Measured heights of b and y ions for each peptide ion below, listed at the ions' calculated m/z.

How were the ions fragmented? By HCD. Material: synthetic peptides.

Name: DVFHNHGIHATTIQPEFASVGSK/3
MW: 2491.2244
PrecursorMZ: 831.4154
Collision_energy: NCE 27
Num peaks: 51
147.113 3 y1
215.103 4 b2
234.145 4 y2
291.166 13 y3
362.171 1 b3
390.235 6 y4
404.180 1 b7^2
460.722 1 b8^2
461.237 14 y9^2
477.267 11 y5
499.230 8 b4
525.267 2 y10^2
529.252 38 b9^2
548.304 7 y6
564.770 27 b10^2
613.273 7 b5
615.294 21 b11^2
665.818 26 b12^2
695.372 8 y7
722.360 17 b13^2
750.332 4 b6
786.389 68 b14^2
786.904 61 y15^2
807.353 4 b7
824.415 6 y8
834.916 1 b15^2
843.446 1 y16^2
871.957 2 y17^2
899.437 3 b16^2
920.437 15 b8
921.468 100 y9
940.487 3 y18^2
972.971 2 b17^2
997.508 7 y19^2
1008.490 2 b18^2
1049.526 20 y10
1052.006 1 b19^2
1057.496 5 b9
1066.038 5 y20^2
1128.533 3 b10
1130.051 1 b21^2
1139.572 2 y21^2
1162.610 10 y11
1229.581 2 b11
1263.658 9 y12
1330.629 1 b12
1364.706 10 y13
1435.743 5 y14
1443.713 2 b13
1571.771 3 b14
1572.802 3 y15

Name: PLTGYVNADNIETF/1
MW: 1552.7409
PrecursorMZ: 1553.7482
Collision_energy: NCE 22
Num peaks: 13
532.277 5 b5
631.345 21 b6
745.388 16 b7
816.425 25 b8
923.411 24 y8
931.452 50 b9
1022.479 11 y9
1045.495 25 b10
1158.579 100 b11
1242.564 9 y11
1287.622 52 b12
1343.611 8 y12
1388.669 35 b13

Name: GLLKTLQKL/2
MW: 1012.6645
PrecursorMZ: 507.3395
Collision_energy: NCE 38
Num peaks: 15
132.102 24 y1
171.113 82 b2
260.197 100 y2
284.197 19 b3
365.745 15 y6^2
388.255 19 y3
412.292 15 b4
422.287 13 y7^2
501.340 19 y4
513.340 39 b5
602.387 44 y5
626.424 36 b6
730.482 69 y6
754.482 22 b7
843.566 33 y7

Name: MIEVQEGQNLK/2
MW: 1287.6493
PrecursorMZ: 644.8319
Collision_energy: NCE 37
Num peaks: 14
147.113 17 y1
245.132 100 b2
260.197 14 y2
374.174 63 b3
374.240 43 y3
473.243 5 b4
502.298 7 y4
559.320 56 y5
601.301 2 b5
688.362 48 y6
816.421 31 y7
915.489 41 y8
1044.532 40 y9
1157.616 6 y10

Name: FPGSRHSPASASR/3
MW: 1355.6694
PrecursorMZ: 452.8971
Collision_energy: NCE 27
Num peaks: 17
175.119 3 y1
245.128 6 b2
294.659 27 y6^2
338.175 6 y7^2
341.675 3 b6^2
385.191 12 b7^2
420.220 14 y4
469.236 3 b9^2
491.257 11 y5
528.271 6 y10^2
548.270 5 b11^2
556.781 88 y11^2
588.310 25 y6
605.308 100 y12^2
682.342 3 b6
769.374 6 b7
812.401 3 y8

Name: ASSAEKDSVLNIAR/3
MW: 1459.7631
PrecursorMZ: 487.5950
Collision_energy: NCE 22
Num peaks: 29
159.076 21 b2
175.119 2 y1
237.145 5 y4^2
246.108 1 b3
246.156 13 y2
293.687 22 y5^2
343.221 1 y6^2
359.240 19 y3
388.675 3 b8^2
438.209 5 b9^2
446.188 3 b5
473.283 73 y4
494.751 4 b10^2
508.298 4 y9^2
551.772 4 b11^2
572.820 11 y10^2
586.367 48 y5
608.338 21 y11^2
643.833 4 b13^2
651.854 100 y12^2
685.436 1 y6
689.310 3 b7
695.370 23 y13^2
772.468 2 y7
776.342 19 b8
875.411 37 b9
887.495 2 y8
988.495 3 b10
1102.537 2 b11

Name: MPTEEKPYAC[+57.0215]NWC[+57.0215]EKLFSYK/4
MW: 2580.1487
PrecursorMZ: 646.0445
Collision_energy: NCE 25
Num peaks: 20
147.113 5 y1
199.108 1 y3^2
229.101 4 b2
330.148 1 b3
397.208 1 y3
488.726 1 b8^2
544.277 3 y4
622.617 5 y14^3
657.361 2 y5
708.329 3 y16^3
716.328 2 b6
751.343 6 y17^3
767.844 3 y11^2
785.026 35 y18^3
803.363 4 y12^2
817.377 100 y19^3
884.895 2 y13^2
914.498 1 y7
933.421 10 y14^2
1061.990 2 y16^2

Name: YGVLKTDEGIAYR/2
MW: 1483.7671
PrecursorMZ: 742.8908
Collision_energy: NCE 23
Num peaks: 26
175.119 14 y1
221.092 22 b2
320.160 100 b3
338.182 6 y2
409.219 15 y3
433.245 35 b4
522.303 3 y4
526.772 33 y9^2
561.340 16 b5
574.303 6 b11^2
579.325 19 y5
583.314 69 y10^2
632.848 25 y11^2
661.359 29 y12^2
662.387 15 b6
708.367 33 y6
777.414 18 b7
823.394 24 y7
906.457 12 b8
924.442 96 y8
963.478 1 b9
1052.537 50 y9
1076.562 5 b10
1147.599 4 b11
1165.621 16 y10
1310.663 4 b12

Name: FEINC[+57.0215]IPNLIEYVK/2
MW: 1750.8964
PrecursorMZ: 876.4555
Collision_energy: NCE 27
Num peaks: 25
147.113 4 y1
246.181 5 y2
277.118 33 b2
390.202 7 b3
409.245 7 y3
488.279 1 y8^2
504.245 6 b4
538.287 12 y4
651.371 5 y5
664.276 11 b5
681.858 1 y11^2
738.400 3 y12^2
764.455 2 y6
777.360 7 b6
802.921 1 y13^2
878.498 3 y7
975.551 100 y8
1088.635 17 y9
1101.540 2 b9
1214.624 1 b10
1248.666 13 y10
1343.666 1 b11
1362.709 17 y11
1475.793 4 y12
1506.730 1 b12

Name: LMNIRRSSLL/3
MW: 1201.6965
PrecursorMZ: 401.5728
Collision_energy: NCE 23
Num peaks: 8
132.102 6 y1
245.132 1 b2
245.186 1 y2
359.175 1 b3
422.772 1 y7^2
479.793 39 y8^2
536.308 17 b9^2
545.313 100 y9^2

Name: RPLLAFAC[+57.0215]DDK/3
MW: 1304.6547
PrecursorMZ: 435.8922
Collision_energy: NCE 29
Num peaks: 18
147.113 18 y1
254.161 9 b2
262.140 30 y2
269.102 2 y4^2
276.187 5 b5^2
304.621 4 y5^2
349.721 3 b6^2
367.245 59 b3
377.167 18 y3
378.155 10 y6^2
480.329 77 b4
537.197 62 y4
551.366 100 b5
608.234 90 y5
698.435 24 b6
755.303 44 y6
769.472 5 b7
826.340 20 y7

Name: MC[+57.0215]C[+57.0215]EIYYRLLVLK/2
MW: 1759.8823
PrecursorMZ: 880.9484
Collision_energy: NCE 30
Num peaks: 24
147.113 69 y1
260.197 96 y2
292.078 78 b2
359.265 41 y3
452.109 21 b3
581.152 35 b4
588.735 51 b8^2
645.277 88 b9^2
694.236 22 b5
701.819 37 b10^2
735.413 55 y11^2
741.535 24 y6
751.354 21 b11^2
815.428 51 y12^2
904.598 30 y7
1067.661 89 y8
1176.464 25 b8
1180.745 43 y9
1289.548 28 b9
1309.788 39 y10
1402.632 60 b10
1469.818 81 y11
1501.700 100 b11
1614.784 48 b12